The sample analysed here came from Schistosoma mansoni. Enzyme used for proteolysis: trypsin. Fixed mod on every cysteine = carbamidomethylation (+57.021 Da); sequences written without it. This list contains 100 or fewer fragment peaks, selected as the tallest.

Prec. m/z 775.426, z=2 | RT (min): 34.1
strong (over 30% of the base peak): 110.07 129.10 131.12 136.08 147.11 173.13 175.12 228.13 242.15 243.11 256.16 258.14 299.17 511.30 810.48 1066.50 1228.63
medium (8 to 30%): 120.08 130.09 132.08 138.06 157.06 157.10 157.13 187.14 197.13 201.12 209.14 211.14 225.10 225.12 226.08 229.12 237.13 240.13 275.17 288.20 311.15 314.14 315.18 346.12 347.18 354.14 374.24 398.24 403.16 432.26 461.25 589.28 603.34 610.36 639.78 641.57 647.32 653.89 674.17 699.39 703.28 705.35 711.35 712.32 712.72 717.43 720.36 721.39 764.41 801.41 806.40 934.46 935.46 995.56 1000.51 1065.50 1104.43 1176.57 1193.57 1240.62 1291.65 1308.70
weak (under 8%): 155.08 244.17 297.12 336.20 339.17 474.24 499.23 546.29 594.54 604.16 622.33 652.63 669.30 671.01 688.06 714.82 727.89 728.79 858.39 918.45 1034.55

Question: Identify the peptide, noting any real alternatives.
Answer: LQNQANASIVHVQK [firm, 99%]

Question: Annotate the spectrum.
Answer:
immonium H	110.07
y1-H2O	129.10
y1-NH3	130.09
y1	147.11
b2-NH3	225.12
b2	242.15
y2-NH3	258.14
y2	275.17
int NQA	314.14
int VHV	336.20
b3-NH3	339.17
y3	374.24
y8-H2O^2+	432.26
y4	511.30
y5	610.36
y7	810.48
y9	995.56
y12	1308.70

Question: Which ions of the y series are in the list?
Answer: y1, y2, y3, y4, y5, y7, y9 and y12.

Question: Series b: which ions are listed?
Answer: b2.